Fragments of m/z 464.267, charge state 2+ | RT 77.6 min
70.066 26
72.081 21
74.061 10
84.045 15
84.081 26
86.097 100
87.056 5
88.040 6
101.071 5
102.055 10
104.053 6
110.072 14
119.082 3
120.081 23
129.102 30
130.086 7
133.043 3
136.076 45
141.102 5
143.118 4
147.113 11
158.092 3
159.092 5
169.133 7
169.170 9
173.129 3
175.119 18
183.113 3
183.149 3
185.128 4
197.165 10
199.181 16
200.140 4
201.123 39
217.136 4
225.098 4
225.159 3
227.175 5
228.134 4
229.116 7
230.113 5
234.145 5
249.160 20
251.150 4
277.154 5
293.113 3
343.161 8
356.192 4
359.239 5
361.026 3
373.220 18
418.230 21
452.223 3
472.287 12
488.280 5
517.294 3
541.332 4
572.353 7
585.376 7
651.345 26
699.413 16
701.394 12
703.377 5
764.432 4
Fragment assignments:
- y1, 175.119
- y3, 373.220
- y4, 472.287
- y5, 585.376
- y6, 699.413
- b2, 229.116
- b3, 343.161
- y1-NH3, 158.092
- y3-NH3, 356.192
- y4-NH3^2, 228.134
- a1, 88.040
- a2, 201.123
- P immonium, 70.066
- V immonium, 72.081
- T immonium, 74.061
- L/I immonium, 86.097
- N immonium, 87.056
Putative peptide: DINLVPTR (prob. 0.99)
Modified residues: none
Molecular formula: C40H70N12O13
Monoisotopic mass: 926.5185 Da
Explained intensity: 42%
Cleavages seen: 5 of 7
Precursor neutral mass: 926.519 Da
Order not fixed by the main ion series: D1-I2, P6-T7

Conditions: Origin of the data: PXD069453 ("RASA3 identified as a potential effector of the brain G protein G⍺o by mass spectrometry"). Biological source: Mus musculus. Sample details: material: whole brain lysate immunoprecipitate; treatment: control IgG IP; extract: gel plug in-gel tryptic digest. The proteins were cleaved with trypsin. The mass spectrometer used for acquisition was Q Exactive Plus.